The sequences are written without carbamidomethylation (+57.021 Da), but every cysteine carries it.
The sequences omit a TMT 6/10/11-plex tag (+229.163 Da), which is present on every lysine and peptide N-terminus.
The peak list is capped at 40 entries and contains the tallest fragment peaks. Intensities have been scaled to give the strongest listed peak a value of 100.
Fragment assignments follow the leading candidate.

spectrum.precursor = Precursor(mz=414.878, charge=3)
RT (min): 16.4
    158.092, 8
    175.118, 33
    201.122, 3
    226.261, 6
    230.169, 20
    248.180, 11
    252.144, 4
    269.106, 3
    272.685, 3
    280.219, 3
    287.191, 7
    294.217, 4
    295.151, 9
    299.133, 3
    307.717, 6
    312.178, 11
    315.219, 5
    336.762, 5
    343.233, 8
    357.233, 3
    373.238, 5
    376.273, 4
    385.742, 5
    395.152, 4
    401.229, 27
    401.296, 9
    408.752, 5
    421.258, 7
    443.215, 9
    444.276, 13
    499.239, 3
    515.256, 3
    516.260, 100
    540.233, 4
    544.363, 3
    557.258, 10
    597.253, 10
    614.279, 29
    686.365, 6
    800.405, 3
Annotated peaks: 175.118 is y_1, 312.178 is y_2, 443.215 is y_3, 557.258 is y_4, 614.279 is y_5, 287.191 is b_1, 401.229 is b_2, 516.260 is b_3, 686.365 is b_5, 800.405 is b_6, 158.092 is y_1-NH3, 295.151 is y_2-NH3, 540.233 is y_4-NH3, 597.253 is y_5-NH3, 299.133 is y_5-NH3++, 499.239 is b_3-NH3, 373.238 is a_2, 269.106 is MH internal, 230.169 is intact tag
Leading candidate: GNDLGNMHR
P(correct): 0.99
Lower-ranked matches: none
Mods: only the fixed ones
Calculated monoisotopic mass: 1241.6138 Da
Bonds covered: 8 of 8
Protein match: Translation initiation factor IF-3, mitochondrial (MTIF3, Q9H2K0)
Position in protein: 94-102
Order not fixed by the main ion series: none

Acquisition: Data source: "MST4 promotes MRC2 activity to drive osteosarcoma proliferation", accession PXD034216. This sample is of Homo sapiens origin. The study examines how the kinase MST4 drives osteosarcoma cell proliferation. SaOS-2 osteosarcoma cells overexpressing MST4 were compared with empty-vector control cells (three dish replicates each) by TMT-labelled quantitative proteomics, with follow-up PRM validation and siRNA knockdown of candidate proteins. Recorded for this sample: strain: SaOS-2; material: osteosarcoma cells; tmt mix: MST4 overexpression and empty vector control, three replicates each. Digestion was done with trypsin. Setup: Orbitrap Fusion, HCD.